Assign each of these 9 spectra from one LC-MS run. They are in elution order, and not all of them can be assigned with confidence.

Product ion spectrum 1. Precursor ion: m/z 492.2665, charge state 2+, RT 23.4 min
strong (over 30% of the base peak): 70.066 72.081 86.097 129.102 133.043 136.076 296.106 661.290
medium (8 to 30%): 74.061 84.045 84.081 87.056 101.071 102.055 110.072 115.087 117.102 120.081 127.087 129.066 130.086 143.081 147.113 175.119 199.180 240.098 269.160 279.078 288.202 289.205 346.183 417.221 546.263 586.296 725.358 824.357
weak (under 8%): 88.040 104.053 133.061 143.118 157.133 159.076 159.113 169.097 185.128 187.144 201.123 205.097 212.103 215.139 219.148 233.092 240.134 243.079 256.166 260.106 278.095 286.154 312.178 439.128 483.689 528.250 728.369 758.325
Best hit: AAIAAPAENR (probable, 90%)
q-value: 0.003 | Residues whose order the peaks leave open: P6-N9
What each peak is: y1 at 175.119; y5 at 586.296; y7 at 728.369; b2 at 143.081; b3 at 256.166; a2 at 115.087; int(AAP) at 240.134; immonium P at 70.066; immonium E-H2O at 84.045; immonium L/I at 86.097; immonium N at 87.056; immonium E at 102.055

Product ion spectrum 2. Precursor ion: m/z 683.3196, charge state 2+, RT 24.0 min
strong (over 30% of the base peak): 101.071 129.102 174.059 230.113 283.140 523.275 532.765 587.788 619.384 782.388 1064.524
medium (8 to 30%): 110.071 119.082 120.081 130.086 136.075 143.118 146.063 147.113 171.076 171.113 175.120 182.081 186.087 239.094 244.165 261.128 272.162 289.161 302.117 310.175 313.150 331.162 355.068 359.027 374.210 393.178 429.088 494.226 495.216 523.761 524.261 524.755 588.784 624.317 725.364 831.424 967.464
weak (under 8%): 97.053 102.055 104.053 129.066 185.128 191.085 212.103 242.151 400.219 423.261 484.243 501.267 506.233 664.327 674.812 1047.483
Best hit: (ac)-MQPGQGTTPHNR (confident, 99%)
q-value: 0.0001 | Residues whose order the peaks leave open: G4-Q5, P9-H10
What each peak is: y1 at 175.120; y2 at 289.161; y4 at 523.275; y5 at 624.317; y6 at 725.364; y7 at 782.388; y9 at 967.464; y9^2+ at 484.243; y10 at 1064.524; y10^2+ at 532.765; b1 at 174.059; b2 at 302.117; y10-NH3 at 1047.483; y10-H2O^2+ at 523.761; y10-NH3^2+ at 524.261; y11-H2O^2+ at 587.788; a1 at 146.063; precursor-NH3^2+ at 674.812; int(GQ) at 186.087; int(QPG) at 283.140; immonium Q at 101.071; immonium M at 104.053; immonium H at 110.071

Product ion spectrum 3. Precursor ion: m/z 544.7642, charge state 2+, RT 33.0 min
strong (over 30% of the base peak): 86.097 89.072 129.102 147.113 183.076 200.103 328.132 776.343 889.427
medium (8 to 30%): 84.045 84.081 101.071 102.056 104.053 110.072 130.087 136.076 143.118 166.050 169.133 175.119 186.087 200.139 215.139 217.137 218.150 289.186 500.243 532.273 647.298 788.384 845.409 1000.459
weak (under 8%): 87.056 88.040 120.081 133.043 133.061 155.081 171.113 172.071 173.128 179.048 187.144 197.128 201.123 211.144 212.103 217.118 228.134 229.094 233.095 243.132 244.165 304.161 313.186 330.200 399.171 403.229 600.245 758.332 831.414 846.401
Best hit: AQIEDEVER (confident, 99%)
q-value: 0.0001 | Residues whose order the peaks leave open: A1-Q2
What each peak is: y1 at 175.119; y2 at 304.161; y3 at 403.229; y4 at 532.273; y5 at 647.298; y6 at 776.343; y7 at 889.427; b2 at 200.103; b3 at 313.186; y6-H2O at 758.332; y8-NH3 at 1000.459; y8-H2O^2+ at 500.243; b2-NH3 at 183.076; int(IE-CO) at 215.139; int(IE) at 243.132; immonium E-H2O at 84.045; immonium L/I at 86.097; immonium D at 88.040; immonium Q at 101.071; immonium E at 102.056

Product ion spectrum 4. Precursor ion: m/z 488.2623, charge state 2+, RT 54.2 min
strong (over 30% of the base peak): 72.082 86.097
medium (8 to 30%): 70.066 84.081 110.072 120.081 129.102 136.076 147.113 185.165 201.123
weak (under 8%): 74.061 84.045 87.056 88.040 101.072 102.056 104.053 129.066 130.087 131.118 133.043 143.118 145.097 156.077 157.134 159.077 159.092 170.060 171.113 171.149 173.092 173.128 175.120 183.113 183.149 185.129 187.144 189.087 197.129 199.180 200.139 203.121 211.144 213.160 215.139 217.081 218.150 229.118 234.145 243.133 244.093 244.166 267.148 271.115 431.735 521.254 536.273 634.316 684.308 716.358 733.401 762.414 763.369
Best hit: VLDGMDVVK (likely, 65%)
What each peak is: y1 at 147.113; y7 at 763.369; b2 at 213.160; y1-H2O at 129.102; y1-NH3 at 130.087; a2 at 185.165; int(LD-CO) at 201.123; int(LD) at 229.118; immonium V at 72.082; immonium K-NH3 at 84.081; immonium L/I at 86.097; immonium D at 88.040; immonium M at 104.053

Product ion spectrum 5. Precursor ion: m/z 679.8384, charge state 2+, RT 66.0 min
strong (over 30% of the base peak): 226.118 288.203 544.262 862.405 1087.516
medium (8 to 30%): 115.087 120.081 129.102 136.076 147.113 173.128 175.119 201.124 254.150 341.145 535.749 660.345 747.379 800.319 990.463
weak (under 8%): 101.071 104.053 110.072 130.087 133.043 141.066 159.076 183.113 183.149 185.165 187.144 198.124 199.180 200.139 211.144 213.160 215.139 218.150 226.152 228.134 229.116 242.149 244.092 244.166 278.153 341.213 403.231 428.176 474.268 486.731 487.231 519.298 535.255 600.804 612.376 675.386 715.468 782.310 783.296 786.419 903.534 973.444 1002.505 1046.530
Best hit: GTIPQDSWADIR (confident, 99%)
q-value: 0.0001 | Residues whose order the peaks leave open: G1-T2
What each peak is: y1 at 175.119; y2 at 288.203; y3 at 403.231; y4 at 474.268; y5 at 660.345; y6 at 747.379; y7 at 862.405; y8 at 990.463; y9 at 1087.516; y9^2+ at 544.262; y10^2+ at 600.804; b2 at 159.076; y8-NH3 at 973.444; y8-H2O^2+ at 486.731; y9-H2O^2+ at 535.255; y9-NH3^2+ at 535.749; b2-H2O at 141.066; b3-H2O at 254.150; a3 at 244.166; int(IP-CO) at 183.149; int(TI-CO) at 187.144; int(PQ-CO) at 198.124; int(DI-CO) at 201.124; int(IP) at 211.144; int(TI) at 215.139; int(PQ) at 226.118; int(DI) at 229.116; int(QD) at 244.092; int(PQD) at 341.145; int(PQDS) at 428.176; immonium Q at 101.071; y8-H2O^2+ M+1 at 487.231

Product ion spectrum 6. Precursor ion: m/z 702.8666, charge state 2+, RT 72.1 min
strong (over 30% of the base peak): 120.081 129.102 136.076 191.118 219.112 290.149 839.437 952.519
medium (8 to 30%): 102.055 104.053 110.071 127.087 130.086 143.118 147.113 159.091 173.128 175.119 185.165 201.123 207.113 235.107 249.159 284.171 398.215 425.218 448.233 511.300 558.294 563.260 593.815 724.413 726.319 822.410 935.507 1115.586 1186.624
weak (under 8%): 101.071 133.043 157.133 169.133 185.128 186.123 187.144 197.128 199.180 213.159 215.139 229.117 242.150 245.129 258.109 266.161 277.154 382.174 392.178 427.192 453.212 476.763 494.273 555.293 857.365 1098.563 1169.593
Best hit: AFAYLDNVLNHK (confident, 99%)
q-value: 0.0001 | Residues whose order the peaks leave open: A1-F2, N7-V8
What each peak is: y1 at 147.113; y2 at 284.171; y3 at 398.215; y4 at 511.300; y6 at 724.413; y7 at 839.437; y8 at 952.519; y8^2+ at 476.763; y9 at 1115.586; y9^2+ at 558.294; y10 at 1186.624; y10^2+ at 593.815; b2 at 219.112; b3 at 290.149; b4 at 453.212; y1-H2O at 129.102; y1-NH3 at 130.086; y2-H2O at 266.161; y4-NH3 at 494.273; y7-NH3 at 822.410; y9-NH3 at 1098.563; y10-NH3 at 1169.593; a2 at 191.118; a4 at 425.218; int(VL-CO) at 185.165; int(LD-CO) at 201.123; int(AY-CO) at 207.113; int(VL) at 213.159; int(LD) at 229.117; int(AY) at 235.107; int(YL-CO) at 249.159; int(YL) at 277.154; int(FAY) at 382.174; int(YLD) at 392.178; immonium H at 110.071; immonium F at 120.081; immonium Y at 136.076

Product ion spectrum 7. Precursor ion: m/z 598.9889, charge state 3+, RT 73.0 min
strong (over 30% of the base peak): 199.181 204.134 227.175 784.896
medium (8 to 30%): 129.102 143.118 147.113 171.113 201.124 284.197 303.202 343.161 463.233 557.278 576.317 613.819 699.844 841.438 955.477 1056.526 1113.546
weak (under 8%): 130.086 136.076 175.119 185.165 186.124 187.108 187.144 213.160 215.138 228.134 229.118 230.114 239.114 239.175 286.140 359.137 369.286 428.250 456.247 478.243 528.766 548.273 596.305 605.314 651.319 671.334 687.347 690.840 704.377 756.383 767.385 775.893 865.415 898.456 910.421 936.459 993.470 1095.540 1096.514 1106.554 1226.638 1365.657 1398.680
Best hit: ILGLGDLGTGGHQIC(cam)VGK (confident, 99%)
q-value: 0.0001 | Residues whose order the peaks leave open: none
What each peak is: y1 at 147.113; y2 at 204.134; y3 at 303.202; y4 at 463.233; y5 at 576.317; y6 at 704.377; y7 at 841.438; y8 at 898.456; y9 at 955.477; y9^2+ at 478.243; y10 at 1056.526; y10^2+ at 528.766; y11 at 1113.546; y11^2+ at 557.278; y12 at 1226.638; y12^2+ at 613.819; y13^2+ at 671.334; y14 at 1398.680; y14^2+ at 699.844; y15^2+ at 756.383; y16^2+ at 784.896; b2 at 227.175; b3 at 284.197; y1-H2O at 129.102; y1-NH3 at 130.086; y2-H2O at 186.124; y2-NH3 at 187.108; y6-NH3 at 687.347; y11-H2O at 1095.540; y11-NH3 at 1096.514; y11-H2O^2+ at 548.273; y14-H2O^2+ at 690.840; y16-H2O^2+ at 775.893; a2 at 199.181; int(LG-CO) at 143.118; int(LG) at 171.113; int(DL-CO) at 201.124; int(GLG) at 228.134; int(DL) at 229.118; int(LGD) at 286.140; int(GLGD) at 343.161

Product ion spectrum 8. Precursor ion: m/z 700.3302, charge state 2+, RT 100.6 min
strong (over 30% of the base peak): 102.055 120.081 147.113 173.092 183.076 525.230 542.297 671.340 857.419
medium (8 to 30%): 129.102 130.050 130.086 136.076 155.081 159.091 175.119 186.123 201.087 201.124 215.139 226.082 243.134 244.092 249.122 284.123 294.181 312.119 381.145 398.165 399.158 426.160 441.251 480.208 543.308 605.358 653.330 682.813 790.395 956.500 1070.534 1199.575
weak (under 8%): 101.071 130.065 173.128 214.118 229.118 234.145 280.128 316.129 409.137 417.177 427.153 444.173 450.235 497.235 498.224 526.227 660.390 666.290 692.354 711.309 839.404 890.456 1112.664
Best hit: EAENVWETFFK (confident, 99%)
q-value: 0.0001 | Residues whose order the peaks leave open: E1-A2
What each peak is: y1 at 147.113; y2 at 294.181; y3 at 441.251; y4 at 542.297; y5 at 671.340; y6 at 857.419; y8 at 1070.534; y9 at 1199.575; b2 at 201.087; b4 at 444.173; y1-H2O at 129.102; y1-NH3 at 130.086; y5-H2O at 653.330; y6-H2O at 839.404; b2-H2O at 183.076; b3-H2O at 312.119; b4-H2O at 426.160; b5-H2O at 525.230; b6-H2O at 711.309; a1 at 102.055; a2 at 173.092; int(NV-CO) at 186.123; int(NV) at 214.118; int(EN-H2O) at 226.082; int(EN) at 244.092; int(TF) at 249.122; int(WE) at 316.129; int(WET) at 417.177; immonium F at 120.081; immonium W at 159.091

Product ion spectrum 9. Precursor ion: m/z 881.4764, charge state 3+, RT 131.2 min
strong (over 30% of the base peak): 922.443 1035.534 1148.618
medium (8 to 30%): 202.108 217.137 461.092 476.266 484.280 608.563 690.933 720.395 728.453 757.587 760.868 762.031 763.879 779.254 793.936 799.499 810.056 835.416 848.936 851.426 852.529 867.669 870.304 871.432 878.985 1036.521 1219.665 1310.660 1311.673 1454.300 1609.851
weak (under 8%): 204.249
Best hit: IEKPTAVLDIDDIALLSDMLMVAR (probable, 90%)
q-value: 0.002 | Residues whose order the peaks leave open: I1-L8, I10-D12, M19-L20, M21-R24
What each peak is: y4 at 476.266; y6 at 720.395; y7 at 835.416; y8 at 922.443; y9 at 1035.534; y10 at 1148.618; y11 at 1219.665; b8 at 852.529; b9^2+ at 484.280; b12 at 1310.660; b12 M+1 at 1311.673

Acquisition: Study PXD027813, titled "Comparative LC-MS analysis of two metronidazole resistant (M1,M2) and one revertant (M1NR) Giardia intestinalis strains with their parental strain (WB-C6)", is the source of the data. Material from Giardia lamblia ATCC 50803 was analysed. Experimental condition: material: trophozoite cells; medium: TYI-S-33; strain: WB-C6; genotype: parental, metronidazole sensitive. The enzyme used for digestion was trypsin. The peptide ions were fragmented by HCD; the mass spectrometer was Q Exactive Plus.